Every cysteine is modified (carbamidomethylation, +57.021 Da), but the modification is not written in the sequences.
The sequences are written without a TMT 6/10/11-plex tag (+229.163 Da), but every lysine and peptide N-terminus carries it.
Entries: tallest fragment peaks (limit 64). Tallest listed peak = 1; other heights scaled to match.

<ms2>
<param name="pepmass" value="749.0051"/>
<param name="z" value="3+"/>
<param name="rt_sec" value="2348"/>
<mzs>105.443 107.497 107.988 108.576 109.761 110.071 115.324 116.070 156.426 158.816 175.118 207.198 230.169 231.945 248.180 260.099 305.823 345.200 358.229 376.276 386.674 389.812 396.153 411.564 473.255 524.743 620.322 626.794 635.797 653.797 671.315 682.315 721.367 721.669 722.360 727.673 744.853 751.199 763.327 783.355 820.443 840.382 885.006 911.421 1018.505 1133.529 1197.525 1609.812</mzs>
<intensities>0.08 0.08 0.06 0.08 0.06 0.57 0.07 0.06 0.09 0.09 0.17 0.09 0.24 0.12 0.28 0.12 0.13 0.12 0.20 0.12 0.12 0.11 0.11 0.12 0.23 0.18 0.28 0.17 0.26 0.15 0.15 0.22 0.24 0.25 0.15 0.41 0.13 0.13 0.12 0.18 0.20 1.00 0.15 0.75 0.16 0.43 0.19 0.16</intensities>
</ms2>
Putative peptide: QDFTVM(ox)DDHAGTYGTGER 99%
Modified residues: oxidation on M6; Calculated mass: 2243.9956 Da; Mass error: -1.0 ppm; Intensity explained: 59%; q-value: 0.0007; From protein: Microtubule-associated protein (MAPT, A0ABI7XG37); Taxon: Felis catus; Stretches of unproven order: M6-D8, Y13-E17
Marked peaks: 175.118 [y1] | 682.315 [y6] | 783.355 [y7] | 840.382 [y8] | 911.421 [y9] | 524.743 [y10 2+] | 358.229 [b1] | 473.255 [b2] | 620.322 [b3] | 721.367 [b4] | 820.443 [b5] | 1197.525 [b8] | 1018.505 [b7-CH4SO] | 1133.529 [b8-CH4SO] | 727.673 [p-CH4SO 3+] | 110.071 [imm. H] | 230.169 [tag ion]

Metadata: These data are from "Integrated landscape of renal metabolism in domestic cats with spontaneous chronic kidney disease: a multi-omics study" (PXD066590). Species sampled: Felis catus. Cleavage enzyme: trypsin. Instrument: Orbitrap Fusion Lumos.